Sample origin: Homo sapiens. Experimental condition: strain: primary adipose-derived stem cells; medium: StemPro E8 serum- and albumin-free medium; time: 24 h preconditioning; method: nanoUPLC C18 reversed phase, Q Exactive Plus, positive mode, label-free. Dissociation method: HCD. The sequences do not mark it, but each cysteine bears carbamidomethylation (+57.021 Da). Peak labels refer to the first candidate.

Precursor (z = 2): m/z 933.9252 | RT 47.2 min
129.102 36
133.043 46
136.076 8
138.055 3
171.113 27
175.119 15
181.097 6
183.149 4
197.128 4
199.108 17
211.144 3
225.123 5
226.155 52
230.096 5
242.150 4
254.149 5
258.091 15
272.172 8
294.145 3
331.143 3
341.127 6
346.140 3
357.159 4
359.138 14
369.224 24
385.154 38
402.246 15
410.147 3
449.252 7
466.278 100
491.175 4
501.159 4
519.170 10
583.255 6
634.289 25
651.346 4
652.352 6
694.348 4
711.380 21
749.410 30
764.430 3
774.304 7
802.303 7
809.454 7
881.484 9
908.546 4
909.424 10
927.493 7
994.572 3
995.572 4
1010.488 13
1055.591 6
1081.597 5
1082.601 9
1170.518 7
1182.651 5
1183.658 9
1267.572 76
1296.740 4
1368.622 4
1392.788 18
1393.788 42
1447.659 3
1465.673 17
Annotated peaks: 175.12 is y1 +R | 272.17 is y2 +P | 369.22 is y3 +P | 466.28 is y4 +P | 652.35 is y5 +W | 749.41 is y6 +P | 1010.49 is y8 +TC | 1170.52 is y9 +C | 1267.57 is y10 +P | 634.29 is y10²⁺ | 1368.62 is y11 +T | 1465.67 is y12 +P | 242.15 is b2 +QL | 449.25 is y4-NH3 | 1447.66 is y12-H2O | 225.12 is b2-NH3 | 385.15 is b3-NH3 | 583.26 is b5-NH3 | 171.11 is int(PT-CO) | 181.10 is int(PT-H2O) | 199.11 is int(PT) | 230.10 is int(CP-CO) | 258.09 is int(CP) | 341.13 is int(CPT-H2O) | 359.14 is int(CPT) | 519.17 is int(PCTC) | 802.30 is int(PCTCPW) | 133.04 is imm(C(cam))
Peptide: QLCPTPCTCPWPPPR
How sure: confident
Not ruled out: none
Elemental formula: C81H123N23O22S3
Calculated mass: 1865.8375 Da
Share of listed intensity explained: 62%
Source protein: CCN family member 5 (CCN5, O76076)
Position in protein: 24-38
Precursor neutral mass: 1865.836 Da